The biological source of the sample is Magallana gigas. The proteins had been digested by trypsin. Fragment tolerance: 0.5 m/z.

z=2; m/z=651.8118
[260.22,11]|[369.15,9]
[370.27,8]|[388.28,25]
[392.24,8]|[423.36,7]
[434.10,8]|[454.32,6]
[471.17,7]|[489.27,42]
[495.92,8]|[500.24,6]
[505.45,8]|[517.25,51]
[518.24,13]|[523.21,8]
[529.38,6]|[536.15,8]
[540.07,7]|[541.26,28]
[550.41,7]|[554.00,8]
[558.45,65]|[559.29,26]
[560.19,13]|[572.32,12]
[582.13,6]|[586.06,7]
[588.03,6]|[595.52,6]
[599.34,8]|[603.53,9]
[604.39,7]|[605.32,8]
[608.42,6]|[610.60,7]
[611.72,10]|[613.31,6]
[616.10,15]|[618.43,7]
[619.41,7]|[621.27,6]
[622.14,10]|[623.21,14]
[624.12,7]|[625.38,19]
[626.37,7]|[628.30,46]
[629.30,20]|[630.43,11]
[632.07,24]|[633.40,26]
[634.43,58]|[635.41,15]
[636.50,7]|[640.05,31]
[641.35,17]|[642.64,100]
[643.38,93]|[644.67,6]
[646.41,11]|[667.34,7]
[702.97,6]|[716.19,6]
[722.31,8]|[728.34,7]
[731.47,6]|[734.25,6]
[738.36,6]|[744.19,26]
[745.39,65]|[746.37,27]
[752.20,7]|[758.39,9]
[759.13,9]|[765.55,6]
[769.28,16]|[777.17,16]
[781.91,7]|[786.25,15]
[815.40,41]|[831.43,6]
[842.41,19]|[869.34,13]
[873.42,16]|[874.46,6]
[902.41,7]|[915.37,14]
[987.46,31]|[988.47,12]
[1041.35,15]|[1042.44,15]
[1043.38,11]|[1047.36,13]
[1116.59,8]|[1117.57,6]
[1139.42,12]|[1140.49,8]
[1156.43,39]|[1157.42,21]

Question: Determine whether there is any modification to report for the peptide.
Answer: Negative.

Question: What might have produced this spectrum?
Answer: GEENQVEEQIK
Posterior probability: 99%
Competing matches: none

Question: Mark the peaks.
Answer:
260.22 → y2
388.28 → y3
517.25 → y4
646.41 → y5
745.39 → y6
873.42 → y7
987.46 → y8
1116.59 → y9
786.25 → b7
915.37 → b8
1156.43 → b10
500.24 → y4-NH3
728.34 → y6-NH3
540.07 → b5-H2O
769.28 → b7-NH3
1139.42 → b10-NH3
642.64 → precursor-H2O++
518.24 → y4 isotope
746.37 → y6 isotope
874.46 → y7 isotope
988.47 → y8 isotope
1117.57 → y9 isotope
1140.49 → b10-NH3 isotope
1157.42 → b10 isotope

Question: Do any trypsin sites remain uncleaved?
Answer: There are none.

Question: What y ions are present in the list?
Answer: y2, y3, y4, y5, y6, y7, y8 and y9.

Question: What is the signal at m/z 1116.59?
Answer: The ion at m/z 1116.59 is y9, corresponding to the last 9 residues (ENQVEEQIK), charge 1+.